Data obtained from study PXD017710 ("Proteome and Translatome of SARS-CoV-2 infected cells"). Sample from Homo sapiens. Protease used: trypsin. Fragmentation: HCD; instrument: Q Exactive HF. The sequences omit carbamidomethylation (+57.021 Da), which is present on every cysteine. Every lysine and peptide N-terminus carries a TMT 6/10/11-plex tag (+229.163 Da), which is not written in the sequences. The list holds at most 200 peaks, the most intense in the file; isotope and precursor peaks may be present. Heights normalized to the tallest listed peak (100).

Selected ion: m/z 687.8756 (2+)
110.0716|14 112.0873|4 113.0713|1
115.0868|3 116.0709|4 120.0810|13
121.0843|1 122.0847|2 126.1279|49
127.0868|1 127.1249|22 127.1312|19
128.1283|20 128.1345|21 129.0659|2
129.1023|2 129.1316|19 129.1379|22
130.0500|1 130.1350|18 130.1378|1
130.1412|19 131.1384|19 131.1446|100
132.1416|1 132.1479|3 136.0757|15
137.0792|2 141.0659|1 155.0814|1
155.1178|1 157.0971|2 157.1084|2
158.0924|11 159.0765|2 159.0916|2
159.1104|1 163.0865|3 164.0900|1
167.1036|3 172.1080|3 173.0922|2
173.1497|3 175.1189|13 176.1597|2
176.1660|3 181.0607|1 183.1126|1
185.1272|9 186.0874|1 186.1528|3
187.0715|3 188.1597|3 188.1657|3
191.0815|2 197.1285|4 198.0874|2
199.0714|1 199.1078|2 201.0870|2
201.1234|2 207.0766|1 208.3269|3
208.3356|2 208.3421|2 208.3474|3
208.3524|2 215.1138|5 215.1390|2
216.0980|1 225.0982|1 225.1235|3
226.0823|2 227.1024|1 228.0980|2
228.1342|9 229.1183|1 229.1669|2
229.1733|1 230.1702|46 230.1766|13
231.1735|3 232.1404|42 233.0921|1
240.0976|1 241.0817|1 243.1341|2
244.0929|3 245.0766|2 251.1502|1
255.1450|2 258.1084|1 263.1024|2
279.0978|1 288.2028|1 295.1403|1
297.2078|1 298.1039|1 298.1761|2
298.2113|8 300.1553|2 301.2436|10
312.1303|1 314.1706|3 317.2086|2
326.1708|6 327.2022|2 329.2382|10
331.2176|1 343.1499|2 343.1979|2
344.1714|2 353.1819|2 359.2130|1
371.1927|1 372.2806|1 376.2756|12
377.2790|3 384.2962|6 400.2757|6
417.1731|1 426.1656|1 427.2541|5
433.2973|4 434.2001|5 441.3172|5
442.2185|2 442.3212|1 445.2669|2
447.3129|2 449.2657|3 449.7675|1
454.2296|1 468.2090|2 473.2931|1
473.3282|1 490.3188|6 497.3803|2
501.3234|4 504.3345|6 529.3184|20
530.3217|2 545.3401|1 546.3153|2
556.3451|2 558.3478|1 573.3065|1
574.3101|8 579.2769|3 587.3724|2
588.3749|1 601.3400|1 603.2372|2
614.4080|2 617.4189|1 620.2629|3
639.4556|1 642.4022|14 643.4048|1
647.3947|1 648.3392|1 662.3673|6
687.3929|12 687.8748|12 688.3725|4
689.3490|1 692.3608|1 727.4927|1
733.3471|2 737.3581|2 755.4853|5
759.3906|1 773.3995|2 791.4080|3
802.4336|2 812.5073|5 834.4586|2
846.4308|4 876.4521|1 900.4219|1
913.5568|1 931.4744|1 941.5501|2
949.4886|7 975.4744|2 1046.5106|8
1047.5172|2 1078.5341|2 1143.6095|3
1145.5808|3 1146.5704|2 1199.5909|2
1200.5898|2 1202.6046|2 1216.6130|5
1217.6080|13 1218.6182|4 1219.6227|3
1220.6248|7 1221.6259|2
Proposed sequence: VAELLGESDGR (confidence 99%)
Mods: only the fixed ones | Chemical formula: C55[13C]4H100N15[15N]O21 | Calculated monoisotopic mass: 1373.7353 Da | Precursor mass error: +0.9 ppm | From protein: Kinesin light chain 4 (KLC4, Q9NSK0) | Taxon: Homo sapiens | Order taken from the database: S8-D9
Peaks accounted for:
y_1	175.1189
y_2	232.1404
y_4	434.2001
y_6	620.2629
y_7	733.3471
y_8	846.4308
y_9	975.4744
y_10	1046.5106
b_1	329.2382
b_2	400.2757
b_3	529.3184
b_4	642.4022
b_5	755.4853
b_6	812.5073
b_7	941.5501
b_9	1143.6095
y_1-18	157.1084
y_1-17	158.0924
y_2-17	215.1138
y_4-17	417.1731
y_6-17	603.2372
a_1	301.2436
a_2	372.2806
a_3	501.3234
a_4	614.4080
a_5	727.4927
a_7	913.5568
precursor(2+)	687.8748
int LGE	300.1553
int AEL	314.1706
int AELL	427.2541
imm. R-17	112.0873
cleaved tag	230.1702
tag reporter	126.1279
tag reporter	127.1249
tag reporter	127.1312
tag reporter	128.1283
tag reporter	128.1345
tag reporter	129.1316
tag reporter	129.1379
tag reporter	130.1350
tag reporter	130.1378
tag reporter	130.1412
tag reporter	131.1384
tag reporter	131.1446
tag reporter iso1	132.1416
tag reporter iso1	132.1479
cleaved tag iso1	231.1735
b_3 iso1	530.3217
b_4 iso1	643.4048
precursor(2+) iso1	688.3725
y_10 iso1	1047.5172